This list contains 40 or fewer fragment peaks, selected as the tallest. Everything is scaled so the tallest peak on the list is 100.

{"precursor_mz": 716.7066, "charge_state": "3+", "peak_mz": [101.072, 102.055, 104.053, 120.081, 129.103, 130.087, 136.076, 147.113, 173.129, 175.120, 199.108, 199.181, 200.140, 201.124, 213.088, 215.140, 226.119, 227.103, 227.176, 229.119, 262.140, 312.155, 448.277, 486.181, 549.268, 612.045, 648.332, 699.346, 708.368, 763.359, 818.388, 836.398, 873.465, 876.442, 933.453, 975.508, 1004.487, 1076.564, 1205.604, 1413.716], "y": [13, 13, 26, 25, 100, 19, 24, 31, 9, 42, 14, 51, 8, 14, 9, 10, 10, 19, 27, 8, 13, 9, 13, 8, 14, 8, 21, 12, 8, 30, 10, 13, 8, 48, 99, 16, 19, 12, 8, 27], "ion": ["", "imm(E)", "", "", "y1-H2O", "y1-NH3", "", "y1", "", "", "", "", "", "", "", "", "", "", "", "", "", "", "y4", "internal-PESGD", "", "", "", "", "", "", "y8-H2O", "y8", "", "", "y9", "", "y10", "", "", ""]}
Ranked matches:
1) KTASVLSKDDVAPESGDTTVK - good, 90%
Modifications: none; Calculated monoisotopic mass: 2147.0958 Da; Mass error: +1.0 ppm; Explained intensity: 37%; Backbone bonds with an ion: 5 of 20; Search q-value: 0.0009; From protein: Ribosomal L1 domain-containing protein 1 (RSL1D1, O76021); Position in protein: 311-331; Protein's organism: Homo sapiens; Observed mass: 2147.098 Da; Order not fixed by the main ion series: K1-V11, E14-D17, T18-V20

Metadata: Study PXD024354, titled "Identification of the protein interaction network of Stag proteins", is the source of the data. Sample source (organism): Homo sapiens. The study maps chromatin-bound STAG1 (SA1) interaction partners in HCT116 cells with and without acute auxin-induced RAD21 (cohesin) degradation. SA1 immunoprecipitations from untreated, auxin-treated, control siRNA and SA1 siRNA cells, plus IgG mock pulldowns, were compared by label-free quantification in three biological replicates. Sample details: strain: HCT116 RAD21-mAID-mClover OsTIR1; material: chromatin-bound protein immunoprecipitate. Proteolytic enzyme: trypsin. The instrument was Q Exactive. Note that fragments of known charge are reported as if singly charged.